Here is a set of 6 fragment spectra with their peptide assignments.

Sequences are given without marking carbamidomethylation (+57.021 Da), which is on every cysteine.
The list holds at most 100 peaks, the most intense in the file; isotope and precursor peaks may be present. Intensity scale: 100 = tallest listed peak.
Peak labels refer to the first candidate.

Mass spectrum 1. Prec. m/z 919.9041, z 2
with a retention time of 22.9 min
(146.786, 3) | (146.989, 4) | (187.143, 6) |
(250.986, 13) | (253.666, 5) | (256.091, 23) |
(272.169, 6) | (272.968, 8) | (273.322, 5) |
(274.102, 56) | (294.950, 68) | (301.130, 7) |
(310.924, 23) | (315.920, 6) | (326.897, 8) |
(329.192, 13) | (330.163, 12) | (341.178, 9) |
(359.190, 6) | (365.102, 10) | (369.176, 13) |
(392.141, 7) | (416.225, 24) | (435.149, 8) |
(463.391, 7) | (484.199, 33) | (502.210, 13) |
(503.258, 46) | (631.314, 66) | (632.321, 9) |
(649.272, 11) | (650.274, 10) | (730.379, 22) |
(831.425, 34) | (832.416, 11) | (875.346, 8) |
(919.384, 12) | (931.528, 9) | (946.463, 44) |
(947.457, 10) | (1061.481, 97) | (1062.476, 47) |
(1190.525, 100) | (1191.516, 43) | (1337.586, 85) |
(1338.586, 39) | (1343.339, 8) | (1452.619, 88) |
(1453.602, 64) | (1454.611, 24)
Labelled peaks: 272.169 -> y2 | 329.192 -> y3 | 416.225 -> y4 | 503.258 -> y5 | 631.314 -> y6 | 730.379 -> y7 | 831.425 -> y8 | 946.463 -> y9 | 1061.481 -> y10 | 1190.525 -> y11 | 1337.586 -> y12 | 1452.619 -> y13 | 274.102 -> b3 | 502.210 -> b5 | 649.272 -> b6 | 256.091 -> b3-H2O | 369.176 -> b4-H2O | 484.199 -> b5-H2O | 875.346 -> b8-H2O | 330.163 -> internal DTL | 392.141 -> internal DFE | 632.321 -> y6 iso1 | 1062.476 -> y10 iso1 | 1338.586 -> y12 iso1
ID: GDTLDFEDDTVQSSGPR
Conf.: very strong

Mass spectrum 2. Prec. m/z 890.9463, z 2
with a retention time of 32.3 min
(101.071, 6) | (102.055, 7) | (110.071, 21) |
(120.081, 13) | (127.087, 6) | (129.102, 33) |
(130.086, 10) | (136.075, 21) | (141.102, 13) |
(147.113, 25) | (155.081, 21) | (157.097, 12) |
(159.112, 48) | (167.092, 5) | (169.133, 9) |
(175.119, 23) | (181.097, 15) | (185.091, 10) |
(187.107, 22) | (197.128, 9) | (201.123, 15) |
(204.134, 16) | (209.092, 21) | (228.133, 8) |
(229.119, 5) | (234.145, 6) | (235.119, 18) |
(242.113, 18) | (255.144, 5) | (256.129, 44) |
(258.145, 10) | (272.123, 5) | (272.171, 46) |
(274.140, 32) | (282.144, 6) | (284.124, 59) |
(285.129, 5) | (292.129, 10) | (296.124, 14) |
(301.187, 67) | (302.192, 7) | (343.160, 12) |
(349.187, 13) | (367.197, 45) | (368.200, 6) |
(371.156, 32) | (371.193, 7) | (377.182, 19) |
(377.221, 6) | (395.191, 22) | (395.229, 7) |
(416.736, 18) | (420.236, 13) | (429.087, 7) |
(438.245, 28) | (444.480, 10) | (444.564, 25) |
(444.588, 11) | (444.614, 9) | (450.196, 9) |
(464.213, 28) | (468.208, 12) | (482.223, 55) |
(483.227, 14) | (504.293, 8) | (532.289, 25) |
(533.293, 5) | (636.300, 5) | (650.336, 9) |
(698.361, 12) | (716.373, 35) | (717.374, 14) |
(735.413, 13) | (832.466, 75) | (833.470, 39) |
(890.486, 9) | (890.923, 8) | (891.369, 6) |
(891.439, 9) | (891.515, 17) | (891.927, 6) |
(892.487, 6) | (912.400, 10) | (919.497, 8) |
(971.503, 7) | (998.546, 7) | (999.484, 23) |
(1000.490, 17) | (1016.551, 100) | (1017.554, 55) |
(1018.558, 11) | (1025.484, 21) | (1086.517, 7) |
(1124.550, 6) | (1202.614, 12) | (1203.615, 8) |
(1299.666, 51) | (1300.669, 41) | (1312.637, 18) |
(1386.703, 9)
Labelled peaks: 147.113 -> y1 | 204.134 -> y2 | 301.187 -> y3 | 438.245 -> y4 | 735.413 -> y7 | 832.466 -> y8 | 919.497 -> y9 | 1016.551 -> y10 | 1202.614 -> y12 | 1299.666 -> y13 | 650.336 -> y13 2+ | 1386.703 -> y14 | 209.092 -> b2 | 296.124 -> b3 | 395.191 -> b4 | 482.223 -> b5 | 636.300 -> b7 | 129.102 -> y1-H2O | 130.086 -> y1-NH3 | 187.107 -> y2-NH3 | 420.236 -> y4-H2O | 998.546 -> y10-H2O | 377.182 -> b4-H2O | 464.213 -> b5-H2O | 181.097 -> a2 | 367.197 -> a4 | 242.113 -> internal SPG | 256.129 -> internal SVS-H2O | 274.140 -> internal SVS | 282.144 -> internal PSP | 284.124 -> internal PGE | 371.156 -> internal SPGE | 371.193 -> internal PSVS | 395.229 -> internal PPSI | 468.208 -> internal PGEPS | 532.289 -> internal PPSIH | 101.071 -> Q immonium | 102.055 -> E immonium | 110.071 -> H immonium | 285.129 -> internal PGE iso1 | 302.192 -> y3 iso1 | 368.200 -> a4 iso1 | 483.227 -> b5 iso1 | 533.293 -> internal PPSIH iso1 | 833.470 -> y8 iso1 | 1017.554 -> y10 iso1 | 1018.558 -> y10 iso2 | 1203.615 -> y12 iso1 | 1300.669 -> y13 iso1
ID: (-17.03)-QPSVSPGEPSPPSIHPGK
Conf.: very strong

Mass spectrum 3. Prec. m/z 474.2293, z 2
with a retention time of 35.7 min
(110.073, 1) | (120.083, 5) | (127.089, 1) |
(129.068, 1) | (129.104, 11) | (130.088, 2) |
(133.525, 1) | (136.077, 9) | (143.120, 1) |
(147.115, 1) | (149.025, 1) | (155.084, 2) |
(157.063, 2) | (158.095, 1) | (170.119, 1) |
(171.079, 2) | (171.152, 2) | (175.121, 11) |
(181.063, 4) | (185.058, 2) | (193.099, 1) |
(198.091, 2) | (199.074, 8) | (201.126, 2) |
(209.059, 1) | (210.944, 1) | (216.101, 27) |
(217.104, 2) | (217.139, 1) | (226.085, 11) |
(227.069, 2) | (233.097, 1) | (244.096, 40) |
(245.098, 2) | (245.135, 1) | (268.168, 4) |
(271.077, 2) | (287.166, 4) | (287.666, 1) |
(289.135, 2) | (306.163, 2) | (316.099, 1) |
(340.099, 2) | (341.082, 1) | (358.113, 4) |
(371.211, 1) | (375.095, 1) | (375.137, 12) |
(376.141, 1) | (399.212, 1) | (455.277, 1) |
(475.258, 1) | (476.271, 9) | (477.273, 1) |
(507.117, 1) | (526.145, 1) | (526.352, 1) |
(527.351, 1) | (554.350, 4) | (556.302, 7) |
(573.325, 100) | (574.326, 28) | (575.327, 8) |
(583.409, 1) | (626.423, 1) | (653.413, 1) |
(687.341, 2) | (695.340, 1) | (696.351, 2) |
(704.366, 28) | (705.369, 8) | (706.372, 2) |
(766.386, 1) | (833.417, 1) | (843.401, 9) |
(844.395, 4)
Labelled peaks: 175.121 -> y1 | 306.163 -> y2 | 476.271 -> y4 | 573.325 -> y5 | 287.166 -> y5 2+ | 704.366 -> y6 | 833.417 -> y7 | 244.096 -> b2 | 375.137 -> b3 | 158.095 -> y1-NH3 | 289.135 -> y2-NH3 | 556.302 -> y5-NH3 | 687.341 -> y6-NH3 | 226.085 -> b2-H2O | 227.069 -> b2-NH3 | 358.113 -> b3-NH3 | 216.101 -> a2 | 127.089 -> internal PG-CO | 155.084 -> internal PG | 217.139 -> internal LM-CO | 245.135 -> internal LM | 268.168 -> internal PGL | 399.212 -> internal MPGL | 217.104 -> a2 iso1 | 245.098 -> b2 iso1 | 287.666 -> y5 2+ iso1 | 376.141 -> b3 iso1 | 477.273 -> y4 iso1 | 574.326 -> y5 iso1 | 575.327 -> y5 iso2 | 705.369 -> y6 iso1 | 706.372 -> y6 iso2
ID: NEMPGLMR
Conf.: very strong

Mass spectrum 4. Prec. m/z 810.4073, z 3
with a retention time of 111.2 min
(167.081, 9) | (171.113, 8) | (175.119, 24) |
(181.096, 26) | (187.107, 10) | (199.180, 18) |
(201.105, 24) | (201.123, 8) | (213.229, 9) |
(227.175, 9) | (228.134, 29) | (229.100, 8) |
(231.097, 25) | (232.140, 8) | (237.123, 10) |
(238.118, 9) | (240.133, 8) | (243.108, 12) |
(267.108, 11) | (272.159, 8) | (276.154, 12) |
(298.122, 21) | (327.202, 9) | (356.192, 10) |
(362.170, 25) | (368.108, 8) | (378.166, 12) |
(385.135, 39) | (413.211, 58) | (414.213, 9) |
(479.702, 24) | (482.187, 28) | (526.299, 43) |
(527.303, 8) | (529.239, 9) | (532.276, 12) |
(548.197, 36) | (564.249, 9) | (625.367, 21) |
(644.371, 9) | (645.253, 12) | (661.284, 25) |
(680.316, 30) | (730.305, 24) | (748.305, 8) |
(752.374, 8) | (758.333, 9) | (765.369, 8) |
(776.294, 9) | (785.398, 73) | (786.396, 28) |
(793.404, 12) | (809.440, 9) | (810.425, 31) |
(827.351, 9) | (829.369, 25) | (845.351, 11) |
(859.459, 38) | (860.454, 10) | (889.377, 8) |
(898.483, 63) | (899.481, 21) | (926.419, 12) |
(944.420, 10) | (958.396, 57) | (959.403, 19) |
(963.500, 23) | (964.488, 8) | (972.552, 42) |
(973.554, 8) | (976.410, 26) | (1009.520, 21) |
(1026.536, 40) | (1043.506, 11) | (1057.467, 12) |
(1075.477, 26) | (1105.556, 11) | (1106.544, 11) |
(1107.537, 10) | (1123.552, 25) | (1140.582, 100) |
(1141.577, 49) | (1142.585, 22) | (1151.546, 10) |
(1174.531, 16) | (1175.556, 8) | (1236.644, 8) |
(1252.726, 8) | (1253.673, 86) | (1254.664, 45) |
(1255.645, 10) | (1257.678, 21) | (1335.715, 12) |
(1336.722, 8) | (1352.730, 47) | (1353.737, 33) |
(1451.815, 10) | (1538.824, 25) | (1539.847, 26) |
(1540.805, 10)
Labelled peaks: 276.154 -> y2 | 413.211 -> y3 | 526.299 -> y4 | 625.367 -> y5 | 785.398 -> y6 | 898.483 -> y7 | 1026.536 -> y8 | 1140.582 -> y9 | 1253.673 -> y10 | 1352.730 -> y11 | 1451.815 -> y12 | 1538.824 -> y13 | 1009.520 -> y8-NH3 | 1123.552 -> y9-NH3 | 1236.644 -> y10-NH3 | 1335.715 -> y11-NH3 | 327.202 -> internal VLN | 356.192 -> internal LNQ | 414.213 -> y3 iso1 | 527.303 -> y4 iso1 | 786.396 -> y6 iso1 | 899.481 -> y7 iso1 | 1141.577 -> y9 iso1 | 1142.585 -> y9 iso2 | 1336.722 -> y11-NH3 iso1 | 1353.737 -> y11 iso1
ID: (+42.01)-PCAEDYLSVVLNQLCVLHEK
Conf.: strong

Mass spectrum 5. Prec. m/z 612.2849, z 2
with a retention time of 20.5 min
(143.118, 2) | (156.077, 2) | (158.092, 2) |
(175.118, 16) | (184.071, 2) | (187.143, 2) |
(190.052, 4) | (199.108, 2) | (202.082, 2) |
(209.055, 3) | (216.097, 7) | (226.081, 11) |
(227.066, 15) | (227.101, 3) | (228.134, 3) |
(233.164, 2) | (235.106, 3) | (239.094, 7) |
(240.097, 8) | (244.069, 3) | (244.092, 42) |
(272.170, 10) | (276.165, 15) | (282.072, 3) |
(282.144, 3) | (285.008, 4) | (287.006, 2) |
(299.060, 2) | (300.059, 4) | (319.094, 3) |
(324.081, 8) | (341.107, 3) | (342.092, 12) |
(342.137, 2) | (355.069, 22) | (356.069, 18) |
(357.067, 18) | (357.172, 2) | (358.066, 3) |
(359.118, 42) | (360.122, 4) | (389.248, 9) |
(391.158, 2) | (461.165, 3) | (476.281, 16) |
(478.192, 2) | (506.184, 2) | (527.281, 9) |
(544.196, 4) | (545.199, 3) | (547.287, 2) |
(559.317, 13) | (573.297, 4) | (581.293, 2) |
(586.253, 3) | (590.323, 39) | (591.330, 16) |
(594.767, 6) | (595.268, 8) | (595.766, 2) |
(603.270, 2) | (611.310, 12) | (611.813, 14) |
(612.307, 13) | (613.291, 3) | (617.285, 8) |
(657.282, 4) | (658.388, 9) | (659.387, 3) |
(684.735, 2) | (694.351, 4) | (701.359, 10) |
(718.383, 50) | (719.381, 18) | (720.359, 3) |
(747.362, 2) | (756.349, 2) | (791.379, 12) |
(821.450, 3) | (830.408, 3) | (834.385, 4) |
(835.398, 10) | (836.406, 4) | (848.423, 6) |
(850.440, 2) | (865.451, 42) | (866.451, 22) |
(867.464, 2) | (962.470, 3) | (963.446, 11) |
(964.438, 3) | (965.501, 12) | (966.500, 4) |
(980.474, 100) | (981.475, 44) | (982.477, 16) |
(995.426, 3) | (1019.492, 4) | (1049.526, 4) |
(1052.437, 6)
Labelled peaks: 175.118 -> y1 | 276.165 -> y2 | 389.248 -> y3 | 476.281 -> y4 | 590.323 -> y5 | 718.383 -> y6 | 865.451 -> y7 | 980.474 -> y8 | 244.092 -> b2 | 359.118 -> b3 | 506.184 -> b4 | 158.092 -> y1-NH3 | 573.297 -> y5-NH3 | 701.359 -> y6-NH3 | 848.423 -> y7-NH3 | 962.470 -> y8-H2O | 963.446 -> y8-NH3 | 226.081 -> b2-H2O | 227.066 -> b2-NH3 | 341.107 -> b3-H2O | 342.092 -> b3-NH3 | 216.097 -> a2 | 478.192 -> a4 | 184.071 -> internal NS-H2O | 202.082 -> internal NS | 391.158 -> internal QDF | 360.122 -> b3 iso1 | 591.330 -> y5 iso1 | 719.381 -> y6 iso1 | 866.451 -> y7 iso1 | 981.475 -> y8 iso1 | 982.477 -> y8 iso2
ID: DQDFQNSLTR
Conf.: very strong

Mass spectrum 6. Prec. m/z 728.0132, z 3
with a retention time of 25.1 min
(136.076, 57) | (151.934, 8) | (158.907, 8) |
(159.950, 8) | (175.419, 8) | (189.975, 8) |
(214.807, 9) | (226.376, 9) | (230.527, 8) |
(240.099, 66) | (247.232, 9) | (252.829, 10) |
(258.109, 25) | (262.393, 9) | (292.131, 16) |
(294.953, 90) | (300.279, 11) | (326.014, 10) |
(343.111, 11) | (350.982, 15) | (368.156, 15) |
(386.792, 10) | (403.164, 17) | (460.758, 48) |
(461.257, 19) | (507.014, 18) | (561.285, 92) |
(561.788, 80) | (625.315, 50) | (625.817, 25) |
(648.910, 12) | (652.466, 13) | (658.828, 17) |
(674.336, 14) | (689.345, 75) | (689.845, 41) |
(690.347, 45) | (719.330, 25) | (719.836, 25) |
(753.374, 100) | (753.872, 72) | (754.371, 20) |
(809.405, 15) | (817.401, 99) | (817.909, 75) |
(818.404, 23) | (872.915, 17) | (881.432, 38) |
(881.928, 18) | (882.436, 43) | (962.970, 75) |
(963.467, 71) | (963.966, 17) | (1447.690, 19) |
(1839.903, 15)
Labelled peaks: 561.285 -> y11 2+ | 625.315 -> y12 2+ | 689.345 -> y13 2+ | 753.374 -> y14 2+ | 817.401 -> y15 2+ | 881.432 -> y16 2+ | 962.970 -> y17 2+ | 258.109 -> b2 | 872.915 -> y16-NH3 2+ | 240.099 -> b2-H2O | 403.164 -> b3-H2O | 292.131 -> internal QY | 136.076 -> Y immonium | 561.788 -> y11 2+ iso1 | 625.817 -> y12 2+ iso1 | 689.845 -> y13 2+ iso1 | 690.347 -> y13 2+ iso2 | 753.872 -> y14 2+ iso1 | 754.371 -> y14 2+ iso2 | 817.909 -> y15 2+ iso1 | 818.404 -> y15 2+ iso2 | 881.928 -> y16 2+ iso1 | 963.467 -> y17 2+ iso1 | 963.966 -> y17 2+ iso2
ID: EQYQQQQQWGSRGGFAGRA
Conf.: strong

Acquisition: Source organism: Homo sapiens. These are HCD spectra.